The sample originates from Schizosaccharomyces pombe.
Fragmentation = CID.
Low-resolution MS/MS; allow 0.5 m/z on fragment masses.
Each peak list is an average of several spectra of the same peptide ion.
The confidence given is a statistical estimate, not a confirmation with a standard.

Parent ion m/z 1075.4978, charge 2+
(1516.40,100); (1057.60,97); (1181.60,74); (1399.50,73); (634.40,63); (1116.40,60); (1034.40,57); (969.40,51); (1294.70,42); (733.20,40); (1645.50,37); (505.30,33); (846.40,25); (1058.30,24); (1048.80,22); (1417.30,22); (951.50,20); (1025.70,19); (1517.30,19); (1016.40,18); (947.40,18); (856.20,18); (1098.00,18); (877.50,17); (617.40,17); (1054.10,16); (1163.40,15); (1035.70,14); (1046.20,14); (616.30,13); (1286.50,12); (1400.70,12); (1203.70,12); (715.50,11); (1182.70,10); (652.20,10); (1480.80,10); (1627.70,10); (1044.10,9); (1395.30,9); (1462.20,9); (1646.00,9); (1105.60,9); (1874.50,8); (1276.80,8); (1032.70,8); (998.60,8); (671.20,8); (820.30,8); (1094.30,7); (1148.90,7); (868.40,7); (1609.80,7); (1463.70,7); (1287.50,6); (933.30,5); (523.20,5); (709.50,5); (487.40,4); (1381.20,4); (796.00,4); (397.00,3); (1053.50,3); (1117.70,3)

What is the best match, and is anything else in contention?
Q[Gln->pyro-Glu]GLDGSEGEIFSTLVEDNTR (prob. 99%)

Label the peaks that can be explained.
{"b15": 1516.40, "y10": 1181.60, "b14-H2O": 1399.50, "y5": 634.40, "b11": 1116.40, "y9": 1034.40, "b10": 969.40, "y11": 1294.70, "y6": 733.20, "b16": 1645.50, "y4": 505.30, "y7": 846.40, "b10-H2O": 951.50, "b15 13C": 1517.30, "y9-H2O": 1016.40, "y8": 947.40, "b9": 856.20, "y16++": 877.50, "y10-H2O": 1163.40, "y5-H2O": 616.30, "b13-H2O": 1286.50, "b14-H2O 13C": 1400.70, "y10 13C": 1182.70, "b7-H2O": 652.20, "y13": 1480.80, "b16-H2O": 1627.70, "y16-H2O++": 868.40, "y14": 1609.80, "y13-NH3": 1463.70, "b6-H2O": 523.20, "b4": 397.00}

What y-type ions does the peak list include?
y4, y5, y6, y7, y8, y9, y10, y11, y13, y14 and y16.

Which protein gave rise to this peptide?
Uncharacterized protein C4.03c (SPBC4.03c, Q9USS7), residues 850 to 869.

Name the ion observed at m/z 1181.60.
m/z: 1181.60 | Ion: y10 | Description: the last 10 residues (FSTLVEDNTR), charge 1+

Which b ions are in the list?
b4, b9, b10, b11, b15 and b16.